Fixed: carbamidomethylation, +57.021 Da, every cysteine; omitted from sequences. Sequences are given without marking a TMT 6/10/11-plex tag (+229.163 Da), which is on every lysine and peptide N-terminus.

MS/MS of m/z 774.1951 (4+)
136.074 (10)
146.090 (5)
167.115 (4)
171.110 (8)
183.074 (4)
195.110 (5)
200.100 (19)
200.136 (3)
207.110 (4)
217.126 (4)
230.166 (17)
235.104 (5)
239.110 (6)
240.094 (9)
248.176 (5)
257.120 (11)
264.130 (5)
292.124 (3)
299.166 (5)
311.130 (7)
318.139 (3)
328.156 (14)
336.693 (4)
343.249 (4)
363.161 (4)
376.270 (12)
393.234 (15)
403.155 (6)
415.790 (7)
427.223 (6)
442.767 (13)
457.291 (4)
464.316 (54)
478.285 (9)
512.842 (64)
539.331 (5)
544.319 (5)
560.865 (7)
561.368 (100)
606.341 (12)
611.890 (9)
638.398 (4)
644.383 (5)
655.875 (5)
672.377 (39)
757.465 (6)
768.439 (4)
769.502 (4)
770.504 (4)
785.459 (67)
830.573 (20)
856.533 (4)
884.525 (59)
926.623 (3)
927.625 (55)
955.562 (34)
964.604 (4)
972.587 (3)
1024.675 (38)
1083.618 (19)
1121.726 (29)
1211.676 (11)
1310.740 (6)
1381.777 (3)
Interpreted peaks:
- Y immonium, 136.074
- int PP-CO, 167.115
- int VA, 171.110
- int PP, 195.110
- int AQ, 200.100
- int YA-CO, 207.110
- intact tag, 230.166
- int YA, 235.104
- int QQ, 257.120
- int QY-CO, 264.130
- int QY, 292.124
- int VAQ, 299.166
- int AQQ, 328.156
- b_1, 343.249
- int QYA, 363.161
- y_1, 376.270
- y_3^2, 415.790
- int VAQQ, 427.223
- b_2, 457.291
- y_4^2, 464.316
- y_5^2, 512.842
- b_3, 544.319
- y_6^2, 561.368
- y_7^2, 611.890
- y_8-H2O^2, 638.398
- a_4, 644.383
- b_4, 672.377
- a_5, 757.465
- b_5-NH3, 768.439
- b_5, 785.459
- y_3, 830.573
- a_6, 856.533
- b_6, 884.525
- y_4, 927.625
- b_7, 955.562
- y_5, 1024.675
- b_8, 1083.618
- y_6, 1121.726
- b_9, 1211.676
- b_10, 1310.740
- b_11, 1381.777
Ranking:
1. INSQLVAQQVAQQYATPPPPKK: high
Formula: C132[13C]12H236N33[15N]3O38; Theoretical neutral mass: 3092.7955 Da; Precursor mass error: -14.3 ppm; Share of listed intensity explained: 85%; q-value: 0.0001; Protein: RING1 and YY1-binding protein (Rybp, Q8CCI5); Organism: Mus musculus; Order taken from the database: Q12-A15, P20-K21

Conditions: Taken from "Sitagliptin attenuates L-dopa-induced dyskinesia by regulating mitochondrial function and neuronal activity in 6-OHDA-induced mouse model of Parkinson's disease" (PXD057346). The specimen is from Mus musculus. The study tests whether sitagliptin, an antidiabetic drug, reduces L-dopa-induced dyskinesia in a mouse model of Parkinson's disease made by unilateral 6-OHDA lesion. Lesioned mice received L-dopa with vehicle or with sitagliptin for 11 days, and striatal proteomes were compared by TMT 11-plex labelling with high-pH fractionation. Proteins were cut into peptides with trypsin. Acquisition details: instrument Orbitrap Exploris 240, fragmentation HCD.